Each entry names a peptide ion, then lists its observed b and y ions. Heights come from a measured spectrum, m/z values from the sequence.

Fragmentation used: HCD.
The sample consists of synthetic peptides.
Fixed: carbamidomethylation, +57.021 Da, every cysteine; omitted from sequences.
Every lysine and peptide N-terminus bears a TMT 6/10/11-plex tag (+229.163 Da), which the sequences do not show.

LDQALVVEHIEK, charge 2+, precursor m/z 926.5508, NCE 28
343.254; 100.0 "b1"
376.276; 42.0 "y1"
458.281; 20.0 "b2"
505.318; 10.0 "y2"
586.340; 4.0 "b3"
617.853; 1.0 "b9++"
618.402; 4.0 "y3"
657.377; 6.0 "b4"
674.395; 1.0 "b10++"
697.914; 1.0 "y10++"
738.917; 2.0 "b11++"
755.461; 7.0 "y4"
770.461; 7.0 "b5"
869.529; 9.0 "b6"
884.504; 6.0 "y5"
968.598; 5.0 "b7"
983.572; 7.0 "y6"
1195.725; 2.0 "y8"
1234.699; 2.0 "b9"
1347.783; 2.0 "b10"
1394.820; 4.0 "y10"

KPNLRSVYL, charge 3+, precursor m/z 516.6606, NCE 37
132.102; 23.8 "y1"
294.218; 100.0 "b1++"
295.165; 35.7 "y2"
399.766; 21.4 "b3++"
456.308; 19.0 "b4++"
534.358; 7.1 "b5++"
577.874; 9.5 "b6++"
587.428; 11.9 "b1"
627.408; 11.9 "b7++"
637.367; 4.8 "y5"
708.940; 9.5 "b8++"
750.451; 2.4 "y6"
864.494; 2.4 "y7"
961.547; 57.1 "y8"

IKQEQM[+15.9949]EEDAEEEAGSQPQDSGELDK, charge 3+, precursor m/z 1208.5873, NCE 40
343.254; 11.0 "b1"
350.760; 3.0 "b2++"
376.276; 100.0 "y1"
414.789; 4.0 "b3++"
479.310; 15.0 "b4++"
491.303; 36.0 "y2"
543.340; 22.0 "b5++"
604.387; 37.0 "y3"
609.314; 10.0 "y9++"
616.857; 5.0 "b6++"
681.379; 7.0 "b7++"
700.512; 13.0 "b2"
733.429; 10.0 "y4"
745.900; 7.0 "b8++"
790.451; 29.0 "y5"
803.413; 30.0 "b9++"
828.571; 10.0 "b3"
838.932; 11.0 "b10++"
877.483; 57.0 "y6"
903.453; 14.0 "b11++"
957.613; 17.0 "b4"
967.974; 10.0 "b12++"
974.453; 3.0 "y16++"
992.510; 42.0 "y7"
1032.496; 9.0 "b13++"
1068.014; 3.0 "b14++"
1085.672; 15.0 "b5"
1096.525; 1.0 "b15++"
1120.568; 9.0 "y8"
1140.041; 2.0 "b16++"
1217.621; 78.0 "y9"
1232.707; 1.0 "b6"
1432.712; 2.0 "y11"
1489.733; 5.0 "y12"
1560.770; 2.0 "y13"

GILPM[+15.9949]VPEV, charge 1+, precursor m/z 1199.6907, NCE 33
287.192; 7.0 "b1"
400.276; 50.0 "b2"
443.250; 5.0 "y4"
513.360; 100.0 "b3"
610.413; 6.0 "b4"
687.338; 11.0 "y6"
757.448; 27.0 "b5"
800.422; 2.0 "y7"
856.516; 23.0 "b6"
1082.612; 2.0 "b8"

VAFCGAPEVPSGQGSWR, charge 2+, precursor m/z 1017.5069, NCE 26
175.119; 14.0 "y1"
329.239; 54.0 "b1"
361.198; 3.0 "y2"
400.276; 41.0 "b2"
505.252; 11.0 "y4"
547.344; 38.0 "b3"
633.310; 4.0 "y5"
690.332; 4.0 "y6"
707.375; 25.0 "b4"
764.396; 19.0 "b5"
835.433; 100.0 "b6"
874.417; 86.0 "y8"
973.485; 34.0 "y9"
1061.529; 34.0 "b8"
1160.597; 55.0 "b9"
1199.580; 79.0 "y11"
1327.639; 15.0 "y13"
1487.670; 8.0 "y14"
1634.738; 8.0 "y15"
1705.775; 7.0 "y16"

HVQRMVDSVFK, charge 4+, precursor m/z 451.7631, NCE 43
184.118; 3.0 "b1++"
250.824; 5.0 "b4+++"
262.176; 3.0 "y2++"
294.504; 2.0 "b5+++"
297.682; 3.0 "b3++"
365.869; 6.0 "b7+++"
367.229; 43.0 "b1"
375.732; 24.0 "b4++"
376.276; 89.0 "y1"
441.253; 9.0 "b5++"
466.298; 8.0 "b2"
490.787; 9.0 "b6++"
523.344; 66.0 "y2"
548.300; 100.0 "b7++"
591.816; 11.0 "b8++"
594.356; 4.0 "b3"
1095.593; 1.0 "b7"

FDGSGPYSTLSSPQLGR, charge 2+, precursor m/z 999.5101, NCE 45
175.119; 68.0 "y1"
232.140; 19.0 "y2"
345.224; 17.0 "y3"
377.239; 38.0 "b1"
492.266; 100.0 "b2"
549.287; 29.0 "b3"
570.336; 42.0 "y5"
636.319; 37.0 "b4"
657.368; 15.0 "y6"
693.341; 95.0 "b5"
744.400; 10.0 "y7"
790.393; 11.0 "b6"
857.484; 11.0 "y8"
953.457; 27.0 "b7"
1040.489; 13.0 "b8"
1045.564; 10.0 "y10"
1141.536; 8.0 "b9"
1305.680; 6.0 "y12"
1506.755; 17.0 "y15"

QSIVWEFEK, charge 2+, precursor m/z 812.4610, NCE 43
358.229; 72.0 "b1"
376.276; 48.0 "y1"
445.261; 100.0 "b2"
505.318; 15.0 "y2"
558.345; 56.0 "b3"
652.387; 20.0 "y3"
657.413; 34.0 "b4"
781.429; 11.0 "y4"
843.493; 8.0 "b5"
967.509; 11.0 "y5"
972.535; 7.0 "b6"
1066.577; 5.0 "y6"
1119.604; 1.0 "b7"
1248.646; 1.0 "b8"
1266.693; 2.0 "y8"